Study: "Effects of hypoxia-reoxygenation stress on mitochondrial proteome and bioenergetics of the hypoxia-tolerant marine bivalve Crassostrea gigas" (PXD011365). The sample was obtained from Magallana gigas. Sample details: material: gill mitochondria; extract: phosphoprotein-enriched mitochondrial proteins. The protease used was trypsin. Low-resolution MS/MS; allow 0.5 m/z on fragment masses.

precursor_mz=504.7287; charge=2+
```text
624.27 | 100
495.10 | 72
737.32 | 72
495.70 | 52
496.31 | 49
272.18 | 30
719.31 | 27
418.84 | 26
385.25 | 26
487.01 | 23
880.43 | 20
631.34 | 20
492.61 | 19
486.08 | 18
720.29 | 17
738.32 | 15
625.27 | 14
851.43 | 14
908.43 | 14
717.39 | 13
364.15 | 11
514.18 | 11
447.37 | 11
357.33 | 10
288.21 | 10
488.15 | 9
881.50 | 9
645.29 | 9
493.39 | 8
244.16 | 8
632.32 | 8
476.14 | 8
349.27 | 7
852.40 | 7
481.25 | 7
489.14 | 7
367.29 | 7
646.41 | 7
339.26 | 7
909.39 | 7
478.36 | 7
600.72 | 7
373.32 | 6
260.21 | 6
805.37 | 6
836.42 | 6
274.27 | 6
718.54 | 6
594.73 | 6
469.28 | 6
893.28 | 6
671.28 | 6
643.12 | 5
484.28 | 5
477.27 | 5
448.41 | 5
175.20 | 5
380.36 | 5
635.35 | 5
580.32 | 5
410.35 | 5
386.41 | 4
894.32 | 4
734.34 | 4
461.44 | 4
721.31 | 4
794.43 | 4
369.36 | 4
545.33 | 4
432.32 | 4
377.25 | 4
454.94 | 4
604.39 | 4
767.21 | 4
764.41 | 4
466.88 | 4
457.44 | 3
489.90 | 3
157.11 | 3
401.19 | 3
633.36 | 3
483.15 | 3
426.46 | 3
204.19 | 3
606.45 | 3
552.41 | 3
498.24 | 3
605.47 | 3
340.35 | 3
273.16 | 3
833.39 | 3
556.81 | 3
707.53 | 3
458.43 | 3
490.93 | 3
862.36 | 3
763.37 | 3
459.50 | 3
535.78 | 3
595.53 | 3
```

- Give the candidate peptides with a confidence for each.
  GDVIEMC[+57.0215]GK
Confidence: 0.99

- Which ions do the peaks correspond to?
  y2 = 204.19 | y3 = 364.15 | y4 = 495.10 | y5 = 624.27 | y6 = 737.32 | y7 = 836.42 | y7^2 = 418.84 | b3 = 272.18 | b4 = 385.25 | b5 = 514.18 | b6 = 645.29 | b7 = 805.37 | b8 = 862.36 | y6-H2O = 719.31 | b4-H2O = 367.29 | a3 = 244.16 | parent-H2O^2 = 495.70 | b4 isotope = 386.41 | y5 isotope = 625.27 | y6 isotope = 738.32

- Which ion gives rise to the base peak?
  Identity of m/z 624.27: y5 - the last 5 residues (EMCGK), charge 1+.

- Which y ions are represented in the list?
  y2, y3, y4, y5, y6 and y7.

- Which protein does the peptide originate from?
  Uncharacterized protein (A0A8W8IY14), residues 574 to 582 (shared; other genes: 7).

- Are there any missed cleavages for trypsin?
  No.